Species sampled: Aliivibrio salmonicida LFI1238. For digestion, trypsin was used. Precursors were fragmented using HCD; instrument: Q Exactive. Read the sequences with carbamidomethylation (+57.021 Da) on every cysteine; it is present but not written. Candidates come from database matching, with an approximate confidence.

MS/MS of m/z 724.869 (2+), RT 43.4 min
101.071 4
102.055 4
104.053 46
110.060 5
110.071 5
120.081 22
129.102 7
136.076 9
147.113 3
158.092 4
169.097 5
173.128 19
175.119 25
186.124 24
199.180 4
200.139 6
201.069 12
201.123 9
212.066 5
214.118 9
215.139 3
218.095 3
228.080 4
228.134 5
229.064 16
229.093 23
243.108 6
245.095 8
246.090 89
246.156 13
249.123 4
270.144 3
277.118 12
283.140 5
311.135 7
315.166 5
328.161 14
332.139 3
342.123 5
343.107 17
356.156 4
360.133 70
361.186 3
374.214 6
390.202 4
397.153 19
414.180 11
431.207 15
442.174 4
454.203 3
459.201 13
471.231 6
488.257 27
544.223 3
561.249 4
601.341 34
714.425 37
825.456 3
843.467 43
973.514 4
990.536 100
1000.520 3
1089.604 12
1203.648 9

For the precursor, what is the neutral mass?
By the relation M = (m/z − 1.00728) × 2, M is 1447.723 Da.

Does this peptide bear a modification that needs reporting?
No modification to report.

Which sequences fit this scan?
1) MNNVFEIINQAR	99%

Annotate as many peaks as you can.
imm(Q) (101.071) | imm(E) (102.055) | imm(M) (104.053) | imm(F) (120.081) | y1-NH3 (158.092) | y1 (175.119) | int NV-CO (186.124) | int IN-CO (200.139) | int NV (214.118) | a2 (218.095) | b2-H2O (228.080) | int IN (228.134) | b2-NH3 (229.064) | int NN (229.093) | int NQ (243.108) | b2 (246.090) | y2 (246.156) | int FE-CO (249.123) | int FE (277.118) | int NNV (328.161) | a3 (332.139) | b3-H2O (342.123) | b3-NH3 (343.107) | b3 (360.133) | int NVF (361.186) | y3 (374.214) | int FEI (390.202) | a4 (431.207) | b4-NH3 (442.174) | b4 (459.201) | y4-NH3 (471.231) | y4 (488.257) | y5 (601.341) | y6 (714.425) | y7-H2O (825.456) | y7 (843.467) | y8-NH3 (973.514) | y8 (990.536) | y9 (1089.604) | y10 (1203.648)